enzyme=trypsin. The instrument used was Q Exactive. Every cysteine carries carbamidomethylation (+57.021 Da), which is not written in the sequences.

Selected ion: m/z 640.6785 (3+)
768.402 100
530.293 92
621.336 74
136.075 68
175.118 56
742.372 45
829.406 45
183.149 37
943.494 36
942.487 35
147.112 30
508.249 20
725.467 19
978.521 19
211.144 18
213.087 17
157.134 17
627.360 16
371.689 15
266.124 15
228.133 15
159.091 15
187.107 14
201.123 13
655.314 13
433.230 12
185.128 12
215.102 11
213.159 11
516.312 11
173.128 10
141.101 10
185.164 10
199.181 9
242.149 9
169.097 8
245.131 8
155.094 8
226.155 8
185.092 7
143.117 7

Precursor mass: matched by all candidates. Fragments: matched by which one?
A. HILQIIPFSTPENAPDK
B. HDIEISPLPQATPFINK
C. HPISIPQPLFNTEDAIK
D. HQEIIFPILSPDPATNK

Which one? D, HQEIIFPILSPDPATNK. Number of matched b and y ions: 1 for A, 1 for B, 1 for C and 11 for D.

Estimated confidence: almost certain, 99%
Interpreted peaks: 141.10 is internal-PA-CO, 147.11 is y1, 169.10 is internal-PA, 173.13 is internal-LS-CO, 183.15 is internal-PI-CO, 185.09 is internal-SP, 201.12 is internal-LS, 211.14 is internal-PI, 213.09 is internal-PD, 266.12 is b2, 371.69 is y7^2, 433.23 is b7^2, 508.25 is b4, 530.29 is y5, 621.34 is b5, 742.37 is y7, 768.40 is b6, 829.41 is y8, 942.49 is y9, 943.49 is y9 isotope